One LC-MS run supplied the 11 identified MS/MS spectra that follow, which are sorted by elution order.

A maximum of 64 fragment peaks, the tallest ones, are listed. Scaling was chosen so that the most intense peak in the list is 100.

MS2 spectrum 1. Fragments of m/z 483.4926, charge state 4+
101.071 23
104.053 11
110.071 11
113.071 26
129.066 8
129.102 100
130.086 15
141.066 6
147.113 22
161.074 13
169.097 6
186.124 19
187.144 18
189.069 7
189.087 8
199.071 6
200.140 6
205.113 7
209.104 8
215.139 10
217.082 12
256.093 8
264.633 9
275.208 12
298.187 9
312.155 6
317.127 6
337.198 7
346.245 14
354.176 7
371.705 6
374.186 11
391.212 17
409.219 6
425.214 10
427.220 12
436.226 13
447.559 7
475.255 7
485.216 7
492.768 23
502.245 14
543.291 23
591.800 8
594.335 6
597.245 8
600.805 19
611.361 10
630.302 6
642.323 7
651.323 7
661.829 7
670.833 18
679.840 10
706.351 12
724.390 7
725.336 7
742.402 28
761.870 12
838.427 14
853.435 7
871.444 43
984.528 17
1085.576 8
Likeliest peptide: GKGMQAGTDTLEMQHAKK (very high)
Calculated mass: 1929.9401 Da; Mass error: +0.6 ppm; Bonds covered: 14 of 17; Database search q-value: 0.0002; Source protein: Nebulette (NEBL, O76041); Protein positions: 459-476
Interpreted peaks:
101.071 immonium Q
104.053 immonium M
110.071 immonium H
113.071 b_3-H2O++
129.066 internal-AG
129.102 y_1-H2O+
130.086 y_1-NH3+
147.113 y_1+
161.074 internal-GM-CO
169.097 b_2-NH3+
186.124 b_2+
187.144 internal-TL-CO
189.069 internal-GM
189.087 internal-TD-CO
199.071 internal-TD-H2O
200.140 internal-AK
209.104 internal-HA
215.139 internal-TL
217.082 internal-TD
275.208 y_2+
317.127 internal-GMQ
337.198 internal-HAK
346.245 y_3+
371.705 y_6++
374.186 b_4+
427.220 y_7-H2O++
436.226 y_7++
485.216 b_5-NH3+
492.768 y_8++
502.245 b_5+
543.291 y_9++
591.800 y_10-H2O++
594.335 y_5-NH3+
600.805 y_10++
611.361 y_5+
630.302 b_7+
642.323 y_11-H2O++
651.323 y_11++
670.833 y_12-H2O++
679.840 y_12++
706.351 y_13-H2O++
742.402 y_6+
853.435 y_7-H2O+
871.444 y_7+
984.528 y_8+
1085.576 y_9+

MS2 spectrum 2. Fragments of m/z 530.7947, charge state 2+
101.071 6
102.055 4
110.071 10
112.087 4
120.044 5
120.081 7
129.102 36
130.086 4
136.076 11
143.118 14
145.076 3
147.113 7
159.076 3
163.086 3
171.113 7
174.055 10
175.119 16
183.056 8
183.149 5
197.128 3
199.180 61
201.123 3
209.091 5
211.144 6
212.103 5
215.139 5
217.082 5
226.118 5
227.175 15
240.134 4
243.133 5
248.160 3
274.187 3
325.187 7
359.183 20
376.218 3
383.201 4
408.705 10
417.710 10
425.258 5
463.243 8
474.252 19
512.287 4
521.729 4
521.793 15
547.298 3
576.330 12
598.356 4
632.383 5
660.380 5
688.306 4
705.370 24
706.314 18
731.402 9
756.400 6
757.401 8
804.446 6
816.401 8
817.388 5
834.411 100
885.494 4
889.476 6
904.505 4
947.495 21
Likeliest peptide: IIEEIC(cam)RK (very high)
Calculated mass: 1059.5747 Da; Mass error: +0.2 ppm; Bonds covered: 6 of 7; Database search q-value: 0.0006; Source protein: E3 ubiquitin-protein ligase UBR3 (UBR3, Q6ZT12); Protein positions: 1152-1159
Interpreted peaks:
102.055 immonium E
112.087 immonium R-NH3
129.102 y_1-H2O+
130.086 y_1-NH3+
147.113 y_1+
199.180 a_2+
215.139 internal-IE-CO
227.175 b_2+
243.133 internal-IE
408.705 y_6-H2O++
417.710 y_6++
463.243 y_3+
474.252 y_7++
521.793 p-H2O++
576.330 y_4+
705.370 y_5+
816.401 y_6-H2O+
817.388 y_6-NH3+
834.411 y_6+
947.495 y_7+

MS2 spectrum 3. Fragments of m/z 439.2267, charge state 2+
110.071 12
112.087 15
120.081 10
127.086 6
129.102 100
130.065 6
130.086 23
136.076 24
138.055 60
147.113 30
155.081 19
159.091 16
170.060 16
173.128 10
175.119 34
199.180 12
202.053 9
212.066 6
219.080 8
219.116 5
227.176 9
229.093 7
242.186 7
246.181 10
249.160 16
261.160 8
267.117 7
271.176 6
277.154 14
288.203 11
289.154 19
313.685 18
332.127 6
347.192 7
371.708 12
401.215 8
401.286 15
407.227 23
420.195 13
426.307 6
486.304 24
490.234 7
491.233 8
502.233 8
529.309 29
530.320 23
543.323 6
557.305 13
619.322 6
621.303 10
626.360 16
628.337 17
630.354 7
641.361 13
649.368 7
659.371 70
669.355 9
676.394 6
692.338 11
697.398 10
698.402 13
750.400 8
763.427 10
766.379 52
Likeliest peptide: AM(ox)EEILR (very high)
Calculated mass: 876.4375 Da; Mass error: +1.5 ppm; Bonds covered: 4 of 6; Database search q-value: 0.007; Source protein: Rab GTPase-activating protein 1-like (RABGAP1L, Q5R372); Protein positions: 58-64
Interpreted peaks:
112.087 immonium R-NH3
155.081 b_2-CH4SO+
175.119 y_1+
219.080 b_2+
271.176 y_2-NH3+
288.203 y_2+
401.286 y_3+
407.227 p-CH4SO++
641.361 y_5-H2O+
659.371 y_5+

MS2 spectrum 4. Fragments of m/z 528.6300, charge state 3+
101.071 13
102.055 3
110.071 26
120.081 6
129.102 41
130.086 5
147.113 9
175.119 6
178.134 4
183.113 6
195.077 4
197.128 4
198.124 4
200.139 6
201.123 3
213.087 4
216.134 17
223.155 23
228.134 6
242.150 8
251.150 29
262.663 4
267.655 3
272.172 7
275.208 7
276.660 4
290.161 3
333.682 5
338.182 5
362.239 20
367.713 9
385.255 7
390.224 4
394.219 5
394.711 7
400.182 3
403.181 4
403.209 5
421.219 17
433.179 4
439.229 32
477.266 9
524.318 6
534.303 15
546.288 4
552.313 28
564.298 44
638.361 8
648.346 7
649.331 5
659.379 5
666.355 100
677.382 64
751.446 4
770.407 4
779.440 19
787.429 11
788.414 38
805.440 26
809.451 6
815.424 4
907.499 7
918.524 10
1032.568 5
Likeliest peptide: HISTLNIQLSDSKK (very high)
Calculated mass: 1582.8679 Da; Mass error: +0.2 ppm; Bonds covered: 12 of 13; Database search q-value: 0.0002; Source protein: Myosin-11 (MYH11, P35749); Protein positions: 1365-1378
Interpreted peaks:
101.071 immonium Q
110.071 immonium H
129.102 y_1-H2O+
130.086 y_1-NH3+
147.113 y_1+
183.113 internal-IS-H2O
198.124 internal-SK-H2O
200.139 internal-LN-CO
201.123 internal-IS
216.134 internal-SK
223.155 a_2+
228.134 internal-LN
242.150 internal-IQ
251.150 b_2+
267.655 b_5-H2O++
275.208 y_2+
276.660 b_5++
333.682 b_6++
338.182 b_3+
362.239 y_3+
390.224 b_7++
394.219 y_7-H2O++
394.711 y_7-NH3++
403.181 internal-LSDS
421.219 b_4-H2O+
439.229 b_4+
477.266 y_4+
524.318 a_5+
534.303 b_5-H2O+
546.288 y_5-H2O+
552.313 b_5+
564.298 y_5+
638.361 a_6+
648.346 b_6-H2O+
649.331 b_6-NH3+
666.355 b_6+
677.382 y_6+
751.446 a_7+
779.440 b_7+
787.429 y_7-H2O+
788.414 y_7-NH3+
805.440 y_7+
907.499 b_8+
918.524 y_8+
1032.568 y_9+

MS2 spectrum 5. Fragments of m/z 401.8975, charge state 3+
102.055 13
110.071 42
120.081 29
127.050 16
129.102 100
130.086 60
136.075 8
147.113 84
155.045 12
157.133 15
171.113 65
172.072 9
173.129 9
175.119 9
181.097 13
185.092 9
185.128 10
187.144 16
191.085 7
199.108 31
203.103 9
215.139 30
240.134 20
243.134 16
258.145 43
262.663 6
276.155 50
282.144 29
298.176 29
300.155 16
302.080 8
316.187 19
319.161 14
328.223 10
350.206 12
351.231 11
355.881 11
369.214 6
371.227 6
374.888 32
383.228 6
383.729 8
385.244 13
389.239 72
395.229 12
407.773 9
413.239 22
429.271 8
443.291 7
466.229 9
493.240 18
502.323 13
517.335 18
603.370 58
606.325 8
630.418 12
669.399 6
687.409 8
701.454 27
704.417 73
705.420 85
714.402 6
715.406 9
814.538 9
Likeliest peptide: GNM(ox)ALAIKLEK (very high)
Calculated mass: 1202.6693 Da; Mass error: +1.1 ppm; Bonds covered: 9 of 10; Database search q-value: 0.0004; Source protein: Hydroxysteroid dehydrogenase-like protein 2 (HSDL2, Q6YN16); Protein positions: 399-409
Interpreted peaks:
102.055 immonium E
129.102 y_1-H2O+
130.086 y_1-NH3+
147.113 y_1+
155.045 b_2-NH3+
172.072 b_2+
258.145 y_2-H2O+
276.155 y_2+
302.080 b_3-NH3+
351.231 y_6++
371.227 y_3-H2O+
389.239 y_3+
407.773 y_7++
443.291 y_8++
517.335 y_4+
630.418 y_5+
701.454 y_6+
814.538 y_7+

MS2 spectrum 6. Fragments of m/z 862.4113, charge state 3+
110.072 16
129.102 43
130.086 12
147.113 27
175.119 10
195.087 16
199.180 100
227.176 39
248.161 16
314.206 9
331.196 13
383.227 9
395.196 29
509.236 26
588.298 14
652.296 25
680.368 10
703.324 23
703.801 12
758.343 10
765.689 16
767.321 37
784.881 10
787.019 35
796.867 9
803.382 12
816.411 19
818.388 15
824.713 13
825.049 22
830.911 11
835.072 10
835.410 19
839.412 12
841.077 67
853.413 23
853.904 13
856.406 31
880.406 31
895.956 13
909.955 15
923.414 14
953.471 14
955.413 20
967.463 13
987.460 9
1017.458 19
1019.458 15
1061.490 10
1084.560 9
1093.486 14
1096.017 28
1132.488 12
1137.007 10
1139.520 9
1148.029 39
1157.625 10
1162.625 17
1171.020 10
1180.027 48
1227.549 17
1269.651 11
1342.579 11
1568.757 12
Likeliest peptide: IISSFKNKEDQYDHLDAADM(ox)TK (very high)
Calculated mass: 2584.2115 Da; Mass error: +0.2 ppm; Bonds covered: 13 of 21; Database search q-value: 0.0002; Source protein: Heat shock 70 kDa protein 4 (HSPA4, P34932); Protein positions: 712-733
Interpreted peaks:
110.072 immonium H
129.102 y_1-H2O+
130.086 y_1-NH3+
147.113 y_1+
199.180 a_2+
227.176 b_2+
248.161 y_2+
314.206 b_3+
331.196 y_3-CH4SO+
383.227 b_4-H2O+
395.196 y_3+
509.236 y_9++
588.298 y_6-CH4SO+
652.296 y_6+
703.324 y_7-CH4SO+
703.801 y_12-NH3++
767.321 y_7+
784.881 b_13++
787.019 y_20+++
816.411 y_8-CH4SO+
824.713 y_21+++
825.049 y_21+++ iso1
841.077 p-CH4SO+++
853.413 b_14++
856.406 p-H2O+++
880.406 y_8+
909.955 b_15++
923.414 y_16-CH4SO++
953.471 y_9-CH4SO+
955.413 y_16++
967.463 b_16++
987.460 y_17-CH4SO++
1017.458 y_9+
1019.458 y_17++
1096.017 b_19++
1132.488 y_10+
1148.029 y_20-CH4SO++
1171.020 y_20-H2O++
1180.027 y_20++
1568.757 b_13+

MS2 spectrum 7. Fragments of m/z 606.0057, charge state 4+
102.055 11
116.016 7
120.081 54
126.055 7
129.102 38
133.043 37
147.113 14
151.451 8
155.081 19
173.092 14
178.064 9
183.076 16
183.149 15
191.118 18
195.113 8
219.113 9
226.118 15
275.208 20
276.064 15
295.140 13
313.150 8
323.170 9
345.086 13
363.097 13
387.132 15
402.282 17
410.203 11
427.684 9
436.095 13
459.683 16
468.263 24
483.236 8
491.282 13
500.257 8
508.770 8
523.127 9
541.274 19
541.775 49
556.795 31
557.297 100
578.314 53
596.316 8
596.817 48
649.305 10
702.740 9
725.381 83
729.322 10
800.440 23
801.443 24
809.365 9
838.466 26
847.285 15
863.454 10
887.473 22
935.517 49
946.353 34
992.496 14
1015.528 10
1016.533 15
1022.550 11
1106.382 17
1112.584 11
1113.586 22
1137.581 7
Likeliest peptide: EAGM(ox)YHC(cam)VC(cam)C(cam)DSPLFSSEKK (very high)
Calculated mass: 2419.9905 Da; Mass error: +1.3 ppm; Bonds covered: 11 of 19; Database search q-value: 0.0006; Source protein: Methionine-R-sulfoxide reductase B2, mitochondrial (MSRB2, Q9Y3D2); Protein positions: 84-103
Interpreted peaks:
102.055 a_1+
120.081 immonium F
129.102 y_1-H2O+
133.043 immonium C(cam)
147.113 y_1+
173.092 a_2+
183.076 b_2-H2O+
275.208 y_2+
345.086 internal-C(cam)DS-H2O
363.097 internal-C(cam)DS
387.132 b_4-H2O+
436.095 internal-C(cam)C(cam)D
468.263 y_8++
491.282 y_4+
523.127 internal-C(cam)C(cam)DS
578.314 y_5+
649.305 y_11++
725.381 y_6+
729.322 y_12++
838.466 y_7+
847.285 b_7-H2O+
935.517 y_8+
946.353 b_8-H2O+
1022.550 y_9+
1106.382 b_9-H2O+
1137.581 y_10+

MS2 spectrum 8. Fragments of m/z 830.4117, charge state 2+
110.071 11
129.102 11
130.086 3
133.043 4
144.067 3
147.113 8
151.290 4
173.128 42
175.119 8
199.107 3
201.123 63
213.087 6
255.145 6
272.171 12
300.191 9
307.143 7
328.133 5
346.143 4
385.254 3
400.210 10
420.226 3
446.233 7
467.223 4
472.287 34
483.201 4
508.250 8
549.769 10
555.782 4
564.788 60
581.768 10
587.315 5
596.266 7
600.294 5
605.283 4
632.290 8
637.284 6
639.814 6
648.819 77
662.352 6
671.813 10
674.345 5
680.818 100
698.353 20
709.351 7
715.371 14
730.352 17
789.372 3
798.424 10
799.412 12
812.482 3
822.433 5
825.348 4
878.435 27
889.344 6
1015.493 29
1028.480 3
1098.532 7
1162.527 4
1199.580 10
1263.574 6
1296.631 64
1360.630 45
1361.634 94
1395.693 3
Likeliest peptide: SIVPTM(ox)HYQDSLPR (very high)
Calculated mass: 1658.8086 Da; Mass error: +0.1 ppm; Bonds covered: 12 of 13; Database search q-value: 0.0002; Source protein: Carnitine O-palmitoyltransferase 2, mitochondrial (CPT2, P23786); Protein positions: 38-51
Interpreted peaks:
110.071 immonium H
173.128 a_2+
175.119 y_1+
199.107 internal-PT
201.123 b_2+
255.145 y_2-NH3+
272.171 y_2+
300.191 b_3+
328.133 internal-PTM(ox)-H2O
346.143 internal-PTM(ox)
385.254 y_3+
472.287 y_4+
483.201 internal-PTM(ox)H
508.250 y_8++
549.769 y_9-CH4SO++
581.768 y_9++
587.315 y_5+
600.294 y_10-CH4SO++
632.290 y_10++
648.819 y_11-CH4SO++
671.813 y_11-H2O++
680.818 y_11++
698.353 y_12-CH4SO++
715.371 y_6+
730.352 y_12++
878.435 y_7+
1015.493 y_8+
1098.532 y_9-CH4SO+
1162.527 y_9+
1199.580 y_10-CH4SO+
1263.574 y_10+
1296.631 y_11-CH4SO+
1360.630 y_11+
1395.693 y_12-CH4SO+

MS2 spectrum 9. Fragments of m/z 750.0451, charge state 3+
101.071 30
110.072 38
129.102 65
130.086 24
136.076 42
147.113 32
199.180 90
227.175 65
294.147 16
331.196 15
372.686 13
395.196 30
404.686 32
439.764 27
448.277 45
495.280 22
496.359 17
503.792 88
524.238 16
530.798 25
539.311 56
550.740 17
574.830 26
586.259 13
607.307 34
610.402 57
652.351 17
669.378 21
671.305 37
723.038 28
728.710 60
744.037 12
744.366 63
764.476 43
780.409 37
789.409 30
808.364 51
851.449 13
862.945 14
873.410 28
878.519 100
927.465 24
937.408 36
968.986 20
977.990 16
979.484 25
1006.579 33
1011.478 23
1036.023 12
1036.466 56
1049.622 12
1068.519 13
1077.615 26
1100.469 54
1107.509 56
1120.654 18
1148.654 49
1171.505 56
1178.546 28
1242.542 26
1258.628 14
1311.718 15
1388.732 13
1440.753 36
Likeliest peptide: ILLRNPGNQAAYEHFETM(ox)K (very high)
Calculated mass: 2247.1106 Da; Mass error: +1.3 ppm; Bonds covered: 15 of 18; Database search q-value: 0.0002; Source protein: Vinculin (VCL, P18206); Protein positions: 681-699
Interpreted peaks:
101.071 immonium Q
110.072 immonium H
129.102 y_1-H2O+
130.086 y_1-NH3+
136.076 immonium Y
147.113 y_1+
199.180 a_2+
227.175 b_2+
294.147 y_2+
331.196 y_3-CH4SO+
372.686 y_6-CH4SO++
395.196 y_3+
404.686 y_6++
439.764 b_8++
495.280 b_9-NH3++
496.359 b_4+
503.792 b_9++
524.238 y_4+
530.798 b_10-NH3++
539.311 b_10++
550.740 y_8++
574.830 b_11++
586.259 y_9++
607.307 y_5-CH4SO+
610.402 b_5+
671.305 y_5+
728.710 p-CH4SO+++
744.037 p-H2O+++
744.366 p-NH3+++
764.476 b_7+
780.409 b_14-H2O++
789.409 b_14++
808.364 y_6+
862.945 b_15++
873.410 y_7-CH4SO+
878.519 b_8+
927.465 b_16++
937.408 y_7+
968.986 b_17-H2O++
977.990 b_17++
979.484 y_17-CH4SO++
1006.579 b_9+
1011.478 y_17++
1036.466 y_8-CH4SO+
1049.622 a_10+
1077.615 b_10+
1100.469 y_8+
1107.509 y_9-CH4SO+
1120.654 a_11+
1148.654 b_11+
1171.505 y_9+
1178.546 y_10-CH4SO+
1242.542 y_10+
1311.718 b_12+
1440.753 b_13+

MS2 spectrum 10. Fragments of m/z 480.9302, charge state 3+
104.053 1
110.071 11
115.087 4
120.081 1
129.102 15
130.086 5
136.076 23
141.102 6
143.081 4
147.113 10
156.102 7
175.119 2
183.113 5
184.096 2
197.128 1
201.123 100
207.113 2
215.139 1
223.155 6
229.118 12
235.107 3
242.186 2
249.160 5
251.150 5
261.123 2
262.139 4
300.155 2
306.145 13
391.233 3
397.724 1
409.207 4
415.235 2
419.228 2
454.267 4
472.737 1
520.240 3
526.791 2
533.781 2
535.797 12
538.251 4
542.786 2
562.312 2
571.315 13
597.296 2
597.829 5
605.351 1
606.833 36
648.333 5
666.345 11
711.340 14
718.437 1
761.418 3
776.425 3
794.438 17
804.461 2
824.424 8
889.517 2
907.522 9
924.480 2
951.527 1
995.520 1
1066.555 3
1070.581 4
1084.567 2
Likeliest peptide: DIAAYIKKEFDK (very high)
Calculated mass: 1439.7660 Da; Mass error: +1.9 ppm; Bonds covered: 10 of 11; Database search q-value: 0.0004; Source protein: Dynein light chain 2, cytoplasmic (DYNLL2, Q96FJ2); Protein positions: 37-48
Interpreted peaks:
115.087 internal-AA-CO
120.081 immonium F
129.102 y_1-H2O+
130.086 y_1-NH3+
136.076 immonium Y
143.081 internal-AA
147.113 y_1+
201.123 a_2+
207.113 internal-AY-CO
229.118 b_2+
235.107 internal-AY
242.186 internal-IK
262.139 y_2+
300.155 b_3+
306.145 internal-AAY
397.724 y_6++
409.207 y_3+
419.228 internal-IAAY
454.267 y_7++
520.240 y_4-H2O+
526.791 y_8-H2O++
535.797 y_8++
538.251 y_4+
562.312 y_9-H2O++
571.315 y_9++
597.829 y_10-H2O++
606.833 y_10++
648.333 y_5-H2O+
666.345 y_5+
776.425 y_6-H2O+
794.438 y_6+
889.517 y_7-H2O+
907.522 y_7+
1070.581 y_8+

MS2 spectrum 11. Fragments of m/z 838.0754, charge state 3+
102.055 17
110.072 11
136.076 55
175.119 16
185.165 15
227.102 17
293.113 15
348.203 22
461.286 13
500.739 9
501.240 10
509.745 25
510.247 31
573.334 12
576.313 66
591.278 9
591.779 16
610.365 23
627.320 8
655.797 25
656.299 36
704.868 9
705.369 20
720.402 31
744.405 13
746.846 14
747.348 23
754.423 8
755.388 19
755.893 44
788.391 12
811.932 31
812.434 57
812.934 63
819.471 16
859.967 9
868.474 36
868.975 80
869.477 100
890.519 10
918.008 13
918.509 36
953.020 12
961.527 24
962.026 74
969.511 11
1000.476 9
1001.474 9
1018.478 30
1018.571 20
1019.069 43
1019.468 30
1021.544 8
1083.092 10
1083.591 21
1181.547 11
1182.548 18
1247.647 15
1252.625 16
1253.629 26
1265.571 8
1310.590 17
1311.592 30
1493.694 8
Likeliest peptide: LVESGIQFM(ox)DEPEMAVFLQNAK (high)
Calculated mass: 2511.2025 Da; Mass error: +0.7 ppm; Bonds covered: 5 of 21; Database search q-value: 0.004; Source protein: Tripartite motif-containing protein 55 (TRIM55, Q9BYV6); Protein positions: 261-282
Interpreted peaks:
102.055 immonium E
185.165 a_2+
573.334 y_5+
720.402 y_6+
819.471 y_7+
1021.544 y_9+
1247.647 y_11+
1265.571 b_11+

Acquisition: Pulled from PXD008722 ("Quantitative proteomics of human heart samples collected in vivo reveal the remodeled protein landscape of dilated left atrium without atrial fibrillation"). This one is from Homo sapiens. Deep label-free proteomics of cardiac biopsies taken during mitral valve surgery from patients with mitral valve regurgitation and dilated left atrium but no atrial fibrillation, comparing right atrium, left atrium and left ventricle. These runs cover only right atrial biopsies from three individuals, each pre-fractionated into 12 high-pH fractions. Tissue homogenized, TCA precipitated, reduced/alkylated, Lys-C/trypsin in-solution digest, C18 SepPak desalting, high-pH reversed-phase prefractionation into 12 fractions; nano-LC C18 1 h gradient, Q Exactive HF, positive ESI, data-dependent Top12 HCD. Recorded for this sample: material: right atrium biopsy; clinical group: mitral valve regurgitation; fraction: 1. The enzyme used for digestion was trypsin. Precursor fragmentation: HCD.